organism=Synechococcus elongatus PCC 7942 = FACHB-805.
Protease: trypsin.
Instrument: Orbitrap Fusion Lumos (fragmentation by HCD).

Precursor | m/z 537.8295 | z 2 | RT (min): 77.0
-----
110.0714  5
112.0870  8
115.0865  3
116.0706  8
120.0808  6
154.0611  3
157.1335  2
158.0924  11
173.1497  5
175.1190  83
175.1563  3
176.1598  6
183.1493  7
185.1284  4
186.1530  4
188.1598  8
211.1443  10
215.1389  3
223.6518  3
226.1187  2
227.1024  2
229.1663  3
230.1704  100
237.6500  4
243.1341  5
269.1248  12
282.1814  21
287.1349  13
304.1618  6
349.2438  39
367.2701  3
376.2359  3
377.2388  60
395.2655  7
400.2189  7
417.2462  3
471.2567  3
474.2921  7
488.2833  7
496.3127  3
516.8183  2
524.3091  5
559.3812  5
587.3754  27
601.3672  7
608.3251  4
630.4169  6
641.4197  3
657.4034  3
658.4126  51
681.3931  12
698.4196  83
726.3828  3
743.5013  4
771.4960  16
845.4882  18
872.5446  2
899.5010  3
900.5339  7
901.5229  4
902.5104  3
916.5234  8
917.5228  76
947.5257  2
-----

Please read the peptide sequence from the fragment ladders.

The precursor's neutral mass is 1073.644 Da, given m/z 537.8295 and charge 2+.

From the C-terminus, the y series, with water plus one proton (19.018) as its origin:
y1 175.1190: +156.1012 = R
y2 304.1618: +129.0428 = E
y3 417.2462: +113.0844 = L/I
y4 488.2833: +71.0371 = A
y5 601.3672: +113.0839 = L/I
y6 698.4196: +97.0524 = P
Remainder from the last y ion to MH+: 376.23 = F with the terminal +229.16

b ladder from the N-terminus, baseline proton = 1.007:
b1 377.2388: +376.2315 = F with the terminal +229.16
b2 474.2921: +97.0533 = P
b3 587.3754: +113.0833 = L/I
b4 658.4126: +71.0372 = A
b5 771.4960: +113.0834 = L/I
b6 900.5339: +129.0379 = E
The whole peptide (MH+ - H2O) lies 156.11 above the last b ion, matching R

Match: (tmt)-FPLALER, calculated mass 1073.644 Da. Telling L from I takes more than these masses.

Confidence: firm, 99%
Peak assignments: 112.0870 = imm(R-NH3), 120.0808 = imm(F), 157.1335 = int. LA-CO, 158.0924 = y1-NH3, 175.1190 = y1, 183.1493 = int. PL-CO, 185.1284 = int. LA, 211.1443 = int. PL, 215.1389 = int. LE-CO, 230.1704 = whole tag, 243.1341 = int. LE, 282.1814 = int. PLA, 287.1349 = y2-NH3, 304.1618 = y2, 349.2438 = a1, 377.2388 = b1, 395.2655 = int. PLAL, 400.2189 = y3-NH3, 417.2462 = y3, 471.2567 = y4-NH3, 474.2921 = b2, 488.2833 = y4, 524.3091 = int. PLALE, 559.3812 = a3, 587.3754 = b3, 601.3672 = y5, 630.4169 = a4, 658.4126 = b4, 681.3931 = y6-NH3, 698.4196 = y6, 743.5013 = a5, 771.4960 = b5, 872.5446 = a6, 900.5339 = b6, 901.5229 = b6 iso1